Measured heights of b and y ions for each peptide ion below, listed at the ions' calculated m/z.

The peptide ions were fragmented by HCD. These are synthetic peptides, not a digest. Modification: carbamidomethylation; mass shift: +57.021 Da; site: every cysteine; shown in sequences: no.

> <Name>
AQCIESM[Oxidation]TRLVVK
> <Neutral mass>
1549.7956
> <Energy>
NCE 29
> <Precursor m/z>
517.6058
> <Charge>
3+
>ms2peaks
pk 1078.593 5.0 [y9]
pk 949.550 3.0 [y8]
pk 740.387 2.0 [y12^2]
pk 715.482 2.0 [y6]
pk 676.357 100.0 [y11^2]
pk 596.342 26.0 [y10^2]
pk 539.800 19.0 [y9^2]
pk 475.279 7.0 [y8^2]
pk 360.134 7.0 [b3]
pk 246.181 6.0 [y2]
pk 200.103 22.0 [b2]
pk 147.113 7.0 [y1]
END

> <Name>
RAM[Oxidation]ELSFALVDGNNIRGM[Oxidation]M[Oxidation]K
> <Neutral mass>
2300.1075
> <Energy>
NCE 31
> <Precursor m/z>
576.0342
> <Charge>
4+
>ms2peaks
pk 1167.525 4.0 [y10]
pk 1052.498 3.0 [y9]
pk 1035.529 14.0 [b9]
pk 922.445 53.0 [b8]
pk 881.433 2.0 [y7]
pk 851.408 43.0 [b7]
pk 842.911 7.0 [y15^2]
pk 824.412 2.0 [b15^2]
pk 799.395 9.0 [y14^2]
pk 767.390 4.0 [y6]
pk 725.861 32.0 [y13^2]
pk 704.340 40.0 [b6]
pk 690.342 58.0 [y12^2]
pk 654.306 4.0 [y5]
pk 633.800 100.0 [y11^2]
pk 617.308 16.0 [b5]
pk 584.266 85.0 [y10^2]
pk 526.752 39.0 [y9^2]
pk 518.268 3.0 [b9^2]
pk 504.223 27.0 [b4]
pk 498.205 2.0 [y4]
pk 461.726 12.0 [b8^2]
pk 441.220 1.0 [y7^2]
pk 426.208 3.0 [b7^2]
pk 422.869 1.0 [y11^3]
pk 375.181 4.0 [b3]
pk 352.673 13.0 [b6^2]
pk 309.157 4.0 [b5^2]
pk 294.148 1.0 [y2]
pk 252.615 4.0 [b4^2]
pk 147.113 5.0 [y1]
END

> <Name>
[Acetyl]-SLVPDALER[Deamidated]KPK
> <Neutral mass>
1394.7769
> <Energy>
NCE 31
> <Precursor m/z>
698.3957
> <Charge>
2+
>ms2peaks
pk 1153.658 2.0 [y10]
pk 1054.589 100.0 [y9]
pk 957.536 7.0 [y8]
pk 842.509 12.0 [y7]
pk 771.472 5.0 [y6]
pk 658.388 5.0 [y5]
pk 577.332 7.0 [y10^2]
pk 529.346 7.0 [y4]
pk 527.798 86.0 [y9^2]
pk 421.758 2.0 [y7^2]
pk 372.261 18.0 [y3]
pk 342.202 30.0 [b3]
pk 244.166 10.0 [y2]
pk 243.134 86.0 [b2]
pk 147.113 7.0 [y1]
END

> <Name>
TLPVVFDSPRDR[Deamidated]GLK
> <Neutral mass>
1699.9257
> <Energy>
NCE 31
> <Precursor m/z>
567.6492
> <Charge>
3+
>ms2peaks
pk 1290.680 3.0 [y11]
pk 1191.612 4.0 [y10]
pk 1044.543 4.0 [y9]
pk 929.516 5.0 [y8]
pk 842.484 3.0 [y7]
pk 743.904 72.0 [y13^2]
pk 695.378 32.0 [y12^2]
pk 645.844 100.0 [y11^2]
pk 614.322 3.0 [b11^2]
pk 596.309 28.0 [y10^2]
pk 522.775 5.0 [y9^2]
pk 474.303 9.0 [y4]
pk 465.262 19.0 [y8^2]
pk 317.218 24.0 [y3]
pk 312.192 1.0 [b3]
pk 260.197 3.0 [y2]
pk 215.139 28.0 [b2]
pk 147.113 10.0 [y1]
END

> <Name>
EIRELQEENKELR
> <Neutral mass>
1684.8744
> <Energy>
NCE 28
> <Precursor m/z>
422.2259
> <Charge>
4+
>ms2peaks
pk 917.469 5.0 [y7]
pk 788.426 17.0 [y6]
pk 769.420 5.0 [b6]
pk 659.383 40.0 [y5]
pk 641.362 16.0 [b5]
pk 545.341 35.0 [y4]
pk 528.278 15.0 [b4]
pk 523.267 28.0 [y8^2]
pk 519.618 15.0 [y12^3]
pk 514.256 73.0 [b8^2]
pk 481.923 48.0 [y11^3]
pk 459.238 72.0 [y7^2]
pk 417.246 74.0 [y3]
pk 399.235 21.0 [b3]
pk 394.717 14.0 [y6^2]
pk 330.195 53.0 [y5^2]
pk 288.203 100.0 [y2]
pk 273.174 11.0 [y4^2]
pk 175.119 40.0 [y1]
END